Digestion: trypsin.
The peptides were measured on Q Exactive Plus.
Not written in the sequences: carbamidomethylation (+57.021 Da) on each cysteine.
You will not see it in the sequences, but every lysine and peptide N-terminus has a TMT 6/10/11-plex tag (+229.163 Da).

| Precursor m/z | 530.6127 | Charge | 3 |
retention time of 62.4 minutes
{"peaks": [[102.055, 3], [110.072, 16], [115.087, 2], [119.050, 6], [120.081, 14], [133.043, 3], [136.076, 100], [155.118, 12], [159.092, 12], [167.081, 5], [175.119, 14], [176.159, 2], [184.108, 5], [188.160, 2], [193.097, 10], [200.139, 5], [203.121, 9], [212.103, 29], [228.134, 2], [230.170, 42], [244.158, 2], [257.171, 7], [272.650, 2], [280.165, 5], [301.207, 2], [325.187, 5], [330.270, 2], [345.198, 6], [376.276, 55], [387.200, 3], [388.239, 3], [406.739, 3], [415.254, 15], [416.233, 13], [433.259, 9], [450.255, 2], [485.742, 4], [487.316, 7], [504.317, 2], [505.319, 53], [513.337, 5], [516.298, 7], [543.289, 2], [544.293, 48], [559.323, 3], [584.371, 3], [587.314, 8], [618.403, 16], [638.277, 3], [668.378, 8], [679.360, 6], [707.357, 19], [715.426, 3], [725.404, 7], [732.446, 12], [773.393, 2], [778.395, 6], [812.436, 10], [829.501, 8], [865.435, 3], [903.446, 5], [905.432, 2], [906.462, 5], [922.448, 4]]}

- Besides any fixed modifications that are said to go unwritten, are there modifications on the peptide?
  No, none to report.

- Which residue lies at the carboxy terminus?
  It is lysine (K).

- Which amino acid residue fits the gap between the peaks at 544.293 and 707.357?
  Gap: 163.064 | Match: tyrosine (Y) | Residue mass: 163.063

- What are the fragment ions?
  102.055 is Imm-E; 136.076 is Imm-Y; 230.170 is intact tag; 244.158 is y2-H2O++; 345.198 is b1; 376.276 is y1; 388.239 is a2; 416.233 is b2; 505.319 is y2; 516.298 is a3; 544.293 is b3; 668.378 is y3; 679.360 is a4; 707.357 is b4; 725.404 is y4; 778.395 is b5; 812.436 is y5; 922.448 is b7

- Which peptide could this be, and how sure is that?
  DAQYASGYEK (prob. 0.99)

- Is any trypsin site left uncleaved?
  No missed sites.

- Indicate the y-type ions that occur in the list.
  y1, y2, y3, y4 and y5.

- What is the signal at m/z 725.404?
  At m/z 725.404 the ion is y4, which denotes the last 4 residues (GYEK), charge 1+.